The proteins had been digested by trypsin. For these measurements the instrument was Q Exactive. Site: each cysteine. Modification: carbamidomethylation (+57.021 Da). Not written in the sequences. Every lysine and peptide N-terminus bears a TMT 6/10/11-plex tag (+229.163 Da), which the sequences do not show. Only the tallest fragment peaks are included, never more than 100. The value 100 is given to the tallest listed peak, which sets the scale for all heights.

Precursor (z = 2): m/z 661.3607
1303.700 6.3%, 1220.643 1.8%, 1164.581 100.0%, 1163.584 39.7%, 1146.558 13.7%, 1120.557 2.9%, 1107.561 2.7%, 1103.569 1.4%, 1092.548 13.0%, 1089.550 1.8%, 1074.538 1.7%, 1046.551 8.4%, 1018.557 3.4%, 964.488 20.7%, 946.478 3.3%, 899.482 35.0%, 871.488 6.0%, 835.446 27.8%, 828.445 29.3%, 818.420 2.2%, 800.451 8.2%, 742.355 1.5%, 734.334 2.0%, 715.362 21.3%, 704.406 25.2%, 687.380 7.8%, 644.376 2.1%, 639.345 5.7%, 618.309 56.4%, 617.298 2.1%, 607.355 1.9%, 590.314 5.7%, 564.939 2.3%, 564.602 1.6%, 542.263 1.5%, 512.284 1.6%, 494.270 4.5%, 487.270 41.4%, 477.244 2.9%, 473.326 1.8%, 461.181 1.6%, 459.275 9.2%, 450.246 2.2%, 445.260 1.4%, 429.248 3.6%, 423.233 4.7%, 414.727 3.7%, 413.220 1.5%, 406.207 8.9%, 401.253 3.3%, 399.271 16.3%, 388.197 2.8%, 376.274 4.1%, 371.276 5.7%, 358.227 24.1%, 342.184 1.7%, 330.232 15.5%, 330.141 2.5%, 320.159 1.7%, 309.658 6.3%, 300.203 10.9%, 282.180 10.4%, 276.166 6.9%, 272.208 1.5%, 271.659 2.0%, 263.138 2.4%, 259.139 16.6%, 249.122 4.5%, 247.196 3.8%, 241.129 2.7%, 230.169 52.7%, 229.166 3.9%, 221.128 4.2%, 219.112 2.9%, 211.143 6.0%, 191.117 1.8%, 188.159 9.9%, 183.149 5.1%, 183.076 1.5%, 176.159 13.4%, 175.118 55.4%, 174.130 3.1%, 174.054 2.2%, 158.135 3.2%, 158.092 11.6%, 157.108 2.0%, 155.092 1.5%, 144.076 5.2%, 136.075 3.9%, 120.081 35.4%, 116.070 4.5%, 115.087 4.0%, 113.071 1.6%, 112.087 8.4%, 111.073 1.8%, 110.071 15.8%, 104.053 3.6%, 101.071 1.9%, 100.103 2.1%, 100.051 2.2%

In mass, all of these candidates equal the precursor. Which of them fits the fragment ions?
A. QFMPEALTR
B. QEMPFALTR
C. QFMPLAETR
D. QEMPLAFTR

Answer D: QEMPLAFTR. b and y ions with a match: 5 for A, 11 for B, 5 for C and 15 for D.

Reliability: firm, 99%
Explained peaks: 175.118 = y1, 276.166 = y2, 423.233 = y3, 494.270 = y4, 607.355 = y5, 704.406 = y6, 835.446 = y7, 964.488 = y8, 358.227 = b1, 487.270 = b2, 618.309 = b3, 715.362 = b4, 828.445 = b5, 899.482 = b6, 1046.551 = b7, 157.108 = y1-18, 158.092 = y1-17, 259.139 = y2-17, 406.207 = y3-17, 477.244 = y4-17, 687.380 = y6-17, 818.420 = y7-17, 946.478 = y8-18, 330.232 = a1, 459.275 = a2, 590.314 = a3, 800.451 = a5, 871.488 = a6, 1018.557 = a7, 183.149 = int(PL-28), 191.117 = int(AF-28), 211.143 = int(PL), 219.112 = int(AF), 221.128 = int(FT-28), 249.122 = int(FT), 282.180 = int(PLA), 320.159 = int(AFT), 342.184 = int(MPL), 413.220 = int(MPLA), 429.248 = int(PLAF), 101.071 = imm Q, 104.053 = imm M, 112.087 = imm R-17, 120.081 = imm F, 230.169 = cleaved tag